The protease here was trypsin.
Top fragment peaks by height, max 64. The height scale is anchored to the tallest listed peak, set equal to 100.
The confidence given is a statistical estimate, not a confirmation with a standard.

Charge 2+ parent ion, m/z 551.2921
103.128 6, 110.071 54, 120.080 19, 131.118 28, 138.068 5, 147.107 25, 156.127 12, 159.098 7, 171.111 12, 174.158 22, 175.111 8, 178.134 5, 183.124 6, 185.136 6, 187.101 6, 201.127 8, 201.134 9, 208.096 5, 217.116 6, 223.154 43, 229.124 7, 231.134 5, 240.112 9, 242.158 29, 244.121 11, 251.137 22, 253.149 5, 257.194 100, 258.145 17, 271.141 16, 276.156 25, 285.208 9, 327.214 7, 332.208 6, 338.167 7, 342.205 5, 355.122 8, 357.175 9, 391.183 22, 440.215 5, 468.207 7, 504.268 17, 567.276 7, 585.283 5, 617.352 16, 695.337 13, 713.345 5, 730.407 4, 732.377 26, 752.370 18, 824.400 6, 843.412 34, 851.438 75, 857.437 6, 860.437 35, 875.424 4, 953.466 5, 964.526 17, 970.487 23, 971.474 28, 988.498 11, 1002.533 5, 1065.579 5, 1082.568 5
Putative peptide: IQQDLLDEK
Match probability: 99%
Calculated monoisotopic mass: 1100.5714 Da
Mass error: -1.5 ppm
Bonds covered: 7 of 8
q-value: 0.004
Neutral mass: 1100.570 Da
Peptide ends: one end was not made by the enzyme
Peak annotations: y(7) 860.437, y(7)-NH3 843.412, y(8)-NH3 971.474, y(6) 732.377, y(2) 276.156, y(8)-H2O 970.487, y(3) 391.183, y(2)-H2O 258.145, y(4) 504.268, y(5) 617.352, y(8) 988.498, y(4)-NH3++ 244.121, internal QDL 357.175, b(4)-NH3 468.207, internal DLL 342.205